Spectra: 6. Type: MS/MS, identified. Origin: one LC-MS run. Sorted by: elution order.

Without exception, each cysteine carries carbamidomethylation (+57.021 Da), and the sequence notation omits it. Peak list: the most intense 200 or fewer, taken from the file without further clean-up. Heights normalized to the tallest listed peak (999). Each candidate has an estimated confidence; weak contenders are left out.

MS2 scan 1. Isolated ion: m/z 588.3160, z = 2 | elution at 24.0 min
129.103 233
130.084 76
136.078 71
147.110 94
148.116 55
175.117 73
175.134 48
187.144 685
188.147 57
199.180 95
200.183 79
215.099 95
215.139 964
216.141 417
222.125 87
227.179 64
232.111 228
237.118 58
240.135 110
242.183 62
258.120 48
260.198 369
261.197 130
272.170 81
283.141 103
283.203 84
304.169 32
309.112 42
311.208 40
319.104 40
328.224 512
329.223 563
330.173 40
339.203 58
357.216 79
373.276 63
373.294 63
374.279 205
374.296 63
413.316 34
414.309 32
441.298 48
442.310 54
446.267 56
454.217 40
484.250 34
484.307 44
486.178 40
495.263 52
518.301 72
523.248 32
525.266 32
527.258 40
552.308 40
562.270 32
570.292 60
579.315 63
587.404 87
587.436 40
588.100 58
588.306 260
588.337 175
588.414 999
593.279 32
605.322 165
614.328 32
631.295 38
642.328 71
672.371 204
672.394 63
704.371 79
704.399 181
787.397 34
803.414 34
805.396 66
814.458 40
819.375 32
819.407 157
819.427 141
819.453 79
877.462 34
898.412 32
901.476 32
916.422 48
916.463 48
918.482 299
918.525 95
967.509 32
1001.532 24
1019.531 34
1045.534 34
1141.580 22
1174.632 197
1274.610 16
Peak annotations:
- y1+ +R, 175.12
- y2+ +E, 304.17
- y4+ +LT, 518.30
- y5+ +S, 605.32
- y6+ +V, 704.40
- y7+ +D, 819.43
- y8+ +V, 918.48
- b3+ +EKV, 357.22
- b9+, 1001.53
- y8-NH3+, 901.48
- b2-H2O+, 240.14
- b3-H2O+, 339.20
- a3+, 329.22
- precursor-H2O++, 579.32
Best candidate: EKVDVSLTER (very high, 99%)
Formula: C49H86N14O19
Calculated monoisotopic mass: 1174.6194 Da
Precursor error: -1.6 ppm
Share of listed intensity explained: 17%
Backbone bonds with an ion: 7 of 9
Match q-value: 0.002
Protein: Vacuolar protein sorting-associated protein 53 homolog (Vps53, Q8CCB4)
Location: 575-584
Protein's organism: Mus musculus

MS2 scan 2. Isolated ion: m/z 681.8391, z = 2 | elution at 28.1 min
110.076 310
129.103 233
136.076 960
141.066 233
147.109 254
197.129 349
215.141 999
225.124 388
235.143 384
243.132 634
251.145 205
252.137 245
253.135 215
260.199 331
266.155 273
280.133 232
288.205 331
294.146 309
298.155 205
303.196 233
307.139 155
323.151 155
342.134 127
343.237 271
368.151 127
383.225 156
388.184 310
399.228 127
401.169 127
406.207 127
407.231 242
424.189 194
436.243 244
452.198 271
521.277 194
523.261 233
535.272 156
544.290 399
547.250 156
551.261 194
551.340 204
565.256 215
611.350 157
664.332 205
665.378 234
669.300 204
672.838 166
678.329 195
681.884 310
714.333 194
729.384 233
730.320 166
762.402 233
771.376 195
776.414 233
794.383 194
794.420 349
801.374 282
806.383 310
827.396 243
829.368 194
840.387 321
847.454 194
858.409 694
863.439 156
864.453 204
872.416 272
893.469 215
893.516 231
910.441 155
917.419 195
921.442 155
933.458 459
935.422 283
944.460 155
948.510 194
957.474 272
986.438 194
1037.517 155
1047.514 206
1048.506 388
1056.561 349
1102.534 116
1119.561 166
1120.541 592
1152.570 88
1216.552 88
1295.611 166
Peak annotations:
- y2+ +M(ox)K, 294.15
- y3+ +L, 407.23
- y4+ +H, 544.29
- y7+ +ENA, 858.41
- y8+ +V, 957.47
- y9+ +Y, 1120.54
- b2+ +EL, 243.13
- b9++, 535.27
- b10+ +M(ox), 1216.55
- y1-H2O+, 129.10
- y7-H2O+, 840.39
- y9-H2O+, 1102.53
- b2-H2O+, 225.12
- b3-H2O+, 388.18
- b7-H2O+, 801.37
- b10-CH4SO+, 1152.57
- a2+, 215.14
- precursor-H2O++, 672.84
- imm(Y), 136.08
Best candidate: ELYVENAHLM(ox)K (very high, 99%)
Formula: C60H95N15O19S
Calculated monoisotopic mass: 1361.6649 Da
Precursor error: -0.9 ppm
Share of listed intensity explained: 32%
Backbone bonds with an ion: 7 of 10
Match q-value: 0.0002
Protein: Ninein-like protein (Ninl, Q6ZQ12)
Location: 1344-1354
Protein's organism: Mus musculus

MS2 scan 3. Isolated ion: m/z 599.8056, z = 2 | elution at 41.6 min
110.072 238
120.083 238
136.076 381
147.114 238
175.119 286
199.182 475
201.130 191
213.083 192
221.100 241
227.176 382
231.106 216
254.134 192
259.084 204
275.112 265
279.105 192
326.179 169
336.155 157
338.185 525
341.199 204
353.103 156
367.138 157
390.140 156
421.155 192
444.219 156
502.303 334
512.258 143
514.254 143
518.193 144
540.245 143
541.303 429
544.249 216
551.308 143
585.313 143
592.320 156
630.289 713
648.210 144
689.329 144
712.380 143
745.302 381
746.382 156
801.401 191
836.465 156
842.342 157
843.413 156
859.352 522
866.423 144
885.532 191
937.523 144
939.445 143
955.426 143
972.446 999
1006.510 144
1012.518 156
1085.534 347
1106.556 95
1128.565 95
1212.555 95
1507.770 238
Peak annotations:
- y1+ +R, 175.12
- y2+ +Y, 338.19
- y4+ +YE, 630.29
- y5+ +D, 745.30
- y6+ +N, 859.35
- y7+ +L, 972.45
- y8+ +L, 1085.53
- b2+ +IL, 227.18
- y6-NH3+, 842.34
- y7-NH3+, 955.43
- b5-H2O+, 551.31
- b7-H2O+, 843.41
- a2+, 199.18
- imm(Y), 136.08
Best candidate: ILLNDYEYR (very high, 99%)
Formula: C55H83N13O17
Calculated monoisotopic mass: 1197.6030 Da
Precursor error: -5.3 ppm
Share of listed intensity explained: 41%
Backbone bonds with an ion: 7 of 8
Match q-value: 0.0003
Protein: Afadin- and alpha-actinin-binding protein (Ssx2ip, Q8VC66)
Location: 258-266
Protein's organism: Mus musculus

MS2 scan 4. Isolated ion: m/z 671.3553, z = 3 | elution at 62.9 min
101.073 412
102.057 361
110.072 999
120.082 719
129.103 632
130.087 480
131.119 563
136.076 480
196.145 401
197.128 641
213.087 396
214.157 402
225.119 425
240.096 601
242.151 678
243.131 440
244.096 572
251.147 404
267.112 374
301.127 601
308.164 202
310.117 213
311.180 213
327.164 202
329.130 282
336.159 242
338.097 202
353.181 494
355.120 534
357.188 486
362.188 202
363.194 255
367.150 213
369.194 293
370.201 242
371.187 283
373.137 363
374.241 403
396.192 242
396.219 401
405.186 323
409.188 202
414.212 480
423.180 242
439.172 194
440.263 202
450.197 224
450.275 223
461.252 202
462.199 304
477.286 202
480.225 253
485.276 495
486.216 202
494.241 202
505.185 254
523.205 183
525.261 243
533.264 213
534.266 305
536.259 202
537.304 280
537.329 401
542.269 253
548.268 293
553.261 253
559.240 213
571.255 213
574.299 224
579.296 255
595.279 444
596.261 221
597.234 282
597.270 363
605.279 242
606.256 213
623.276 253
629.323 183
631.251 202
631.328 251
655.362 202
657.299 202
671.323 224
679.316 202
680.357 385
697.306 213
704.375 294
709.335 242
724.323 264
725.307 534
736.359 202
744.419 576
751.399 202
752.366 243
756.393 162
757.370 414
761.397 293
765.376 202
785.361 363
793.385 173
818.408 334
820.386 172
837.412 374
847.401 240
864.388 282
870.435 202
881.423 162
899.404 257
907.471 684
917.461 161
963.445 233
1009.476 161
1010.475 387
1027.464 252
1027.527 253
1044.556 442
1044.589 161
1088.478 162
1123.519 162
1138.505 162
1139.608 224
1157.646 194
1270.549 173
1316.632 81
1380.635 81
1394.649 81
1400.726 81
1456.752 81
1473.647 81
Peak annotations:
- y3+ +NLK, 374.24
- y5+ +QE, 631.33
- y6+ +L, 744.42
- y7+ +Y, 907.47
- y8+ +H, 1044.56
- y9+ +I, 1157.65
- y11+ +NE, 1400.73
- y12++ +E, 765.38
- b2+ +IQ, 242.15
- y1-H2O+, 129.10
- y1-NH3+, 130.09
- y4-H2O+, 485.28
- y8-NH3+, 1027.53
- y9-H2O+, 1139.61
- b2-NH3+, 225.12
- b3-NH3+, 353.18
- b7-H2O+, 837.41
- a2+, 214.16
- internal ENE, 373.14
- internal IHY, 414.21
- internal LENE, 486.22
- internal HYLQ, 542.27
- imm(H), 110.07
- imm(Y), 136.08
Best candidate: IQQLENEIHYLQENLK (high, 90%)
Formula: C89H142N24O29
Calculated monoisotopic mass: 2011.0375 Da
Precursor error: +3.3 ppm
Share of listed intensity explained: 26%
Backbone bonds with an ion: 9 of 15
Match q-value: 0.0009
Protein: Centriolin (Cntrl, A2AL36)
Location: 910-925
Protein's organism: Mus musculus

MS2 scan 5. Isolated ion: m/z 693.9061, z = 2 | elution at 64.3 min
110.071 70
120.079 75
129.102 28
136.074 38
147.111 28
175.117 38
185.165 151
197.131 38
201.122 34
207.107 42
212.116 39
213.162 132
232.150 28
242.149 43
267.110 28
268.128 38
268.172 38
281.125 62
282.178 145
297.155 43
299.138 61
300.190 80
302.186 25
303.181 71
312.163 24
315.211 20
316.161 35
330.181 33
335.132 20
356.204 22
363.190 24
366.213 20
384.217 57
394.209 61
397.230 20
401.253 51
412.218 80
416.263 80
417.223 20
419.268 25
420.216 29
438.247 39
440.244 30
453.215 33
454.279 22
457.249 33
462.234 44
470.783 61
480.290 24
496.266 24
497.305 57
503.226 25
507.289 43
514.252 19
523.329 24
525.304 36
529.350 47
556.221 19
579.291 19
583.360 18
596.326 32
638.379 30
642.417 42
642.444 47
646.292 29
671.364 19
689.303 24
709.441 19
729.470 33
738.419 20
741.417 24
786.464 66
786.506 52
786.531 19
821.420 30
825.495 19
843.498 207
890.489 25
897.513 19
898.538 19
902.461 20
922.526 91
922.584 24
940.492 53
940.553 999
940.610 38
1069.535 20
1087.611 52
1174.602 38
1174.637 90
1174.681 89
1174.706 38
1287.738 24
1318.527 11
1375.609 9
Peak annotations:
- y1+ +R, 175.12
- y3+ +AG, 303.18
- y4+ +L, 416.26
- y5+ +L, 529.35
- y6+ +L, 642.42
- y7+ +S, 729.47
- y8+ +G, 786.46
- y9+ +G, 843.50
- y10+ +P, 940.55
- y10++, 470.78
- y11+ +F, 1087.61
- y12+ +S, 1174.64
- y13+ +L, 1287.74
- b2+ +VL, 213.16
- b3+ +S, 300.19
- y9-H2O+, 825.50
- y10-H2O+, 922.53
- b3-H2O+, 282.18
- a2+, 185.17
- internal LS, 201.12
- internal LAG, 242.15
- internal PGGSL, 412.22
- internal PGGSLL, 525.30
- imm(F), 120.08
Best candidate: VLSFPGGSLLLAGR (very high, 99%)
Formula: C64H107N17O17
Calculated monoisotopic mass: 1385.8031 Da
Precursor error: -3.9 ppm
Share of listed intensity explained: 54%
Backbone bonds with an ion: 12 of 13
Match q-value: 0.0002
Protein: Cytoplasmic dynein 2 heavy chain 1 (Dync2h1, Q45VK7)
Location: 2643-2656
Protein's organism: Mus musculus

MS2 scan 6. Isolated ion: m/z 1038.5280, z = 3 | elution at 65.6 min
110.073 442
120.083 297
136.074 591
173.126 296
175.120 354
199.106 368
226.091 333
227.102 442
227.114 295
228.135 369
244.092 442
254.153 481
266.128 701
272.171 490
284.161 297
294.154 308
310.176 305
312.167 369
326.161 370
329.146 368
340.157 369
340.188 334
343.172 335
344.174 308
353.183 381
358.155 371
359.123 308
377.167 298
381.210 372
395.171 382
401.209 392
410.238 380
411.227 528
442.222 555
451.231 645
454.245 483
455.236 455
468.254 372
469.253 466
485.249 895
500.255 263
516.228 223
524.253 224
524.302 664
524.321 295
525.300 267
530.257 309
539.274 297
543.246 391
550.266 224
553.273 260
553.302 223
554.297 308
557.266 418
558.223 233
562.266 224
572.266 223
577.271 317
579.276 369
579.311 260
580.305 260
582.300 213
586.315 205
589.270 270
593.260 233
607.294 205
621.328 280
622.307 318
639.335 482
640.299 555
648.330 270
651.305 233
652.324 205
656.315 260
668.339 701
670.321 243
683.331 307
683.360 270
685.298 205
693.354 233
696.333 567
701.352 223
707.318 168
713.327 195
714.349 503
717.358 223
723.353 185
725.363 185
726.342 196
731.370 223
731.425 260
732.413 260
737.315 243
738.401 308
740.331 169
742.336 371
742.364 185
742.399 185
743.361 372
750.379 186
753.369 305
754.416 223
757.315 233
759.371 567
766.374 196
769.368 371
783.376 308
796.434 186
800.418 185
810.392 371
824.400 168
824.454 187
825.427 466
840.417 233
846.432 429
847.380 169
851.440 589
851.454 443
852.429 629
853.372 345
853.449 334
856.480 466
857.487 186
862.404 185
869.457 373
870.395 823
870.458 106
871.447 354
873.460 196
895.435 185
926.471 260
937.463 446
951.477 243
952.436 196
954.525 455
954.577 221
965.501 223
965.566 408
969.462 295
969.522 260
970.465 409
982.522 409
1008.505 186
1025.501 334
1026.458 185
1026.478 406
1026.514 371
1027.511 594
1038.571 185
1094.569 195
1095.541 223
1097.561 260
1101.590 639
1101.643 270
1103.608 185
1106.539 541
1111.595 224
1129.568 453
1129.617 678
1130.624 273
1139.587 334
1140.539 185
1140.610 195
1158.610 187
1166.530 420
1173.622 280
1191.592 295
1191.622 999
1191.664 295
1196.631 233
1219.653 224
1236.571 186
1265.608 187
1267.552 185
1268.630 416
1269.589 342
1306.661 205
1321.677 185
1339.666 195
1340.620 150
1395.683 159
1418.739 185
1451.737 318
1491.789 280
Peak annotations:
- y2+ +YK, 310.18
- y3+ +T, 411.23
- y4+ +L, 524.30
- y5+ +D, 639.34
- y6+ +V, 738.40
- y9+ +EIN, 1094.57
- y10+ +P, 1191.62
- y12+ +NL, 1418.74
- b4+, 451.23
- b6+ +QY, 742.36
- b7+ +Q, 870.40
- b8+ +V, 969.46
- b8++, 485.25
- b9+ +G, 1026.51
- b10+ +L, 1139.59
- b11+ +E, 1268.63
- b12+ +A, 1339.67
- y5-H2O+, 621.33
- y5-NH3+, 622.31
- y9-NH3++, 539.27
- y10-H2O+, 1173.62
- b5-NH3+, 562.27
- b7-NH3+, 853.37
- b8-H2O+, 951.48
- b8-NH3+, 952.44
- b9-H2O+, 1008.51
- b12-H2O+, 1321.68
- a10+, 1111.60
- internal NVD, 329.15
- internal LPE, 340.19
- internal EHQ, 395.17
- internal PEINV, 553.30
- imm(H), 110.07
- imm(Y), 136.07
Best candidate: ALEHQYQVGLEALNENLPEINVDLTYK (high, 90%)
Formula: C139H217N35O46
Calculated monoisotopic mass: 3112.5717 Da
Precursor error: -3.1 ppm
Share of listed intensity explained: 22%
Backbone bonds with an ion: 16 of 26
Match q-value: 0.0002
Protein: Cytoplasmic dynein 2 heavy chain 1 (Dync2h1, Q45VK7)
Location: 756-782
Protein's organism: Mus musculus

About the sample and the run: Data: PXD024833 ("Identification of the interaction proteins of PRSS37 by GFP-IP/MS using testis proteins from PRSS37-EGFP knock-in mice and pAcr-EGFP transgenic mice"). The sample comes from Mus musculus. Recorded for this sample: material: testis; genotype: PRSS37-EGFP knock-in heterozygous; extract: anti-GFP immunoprecipitation. Proteolysis: trypsin. Analysis was carried out on TripleTOF 5600.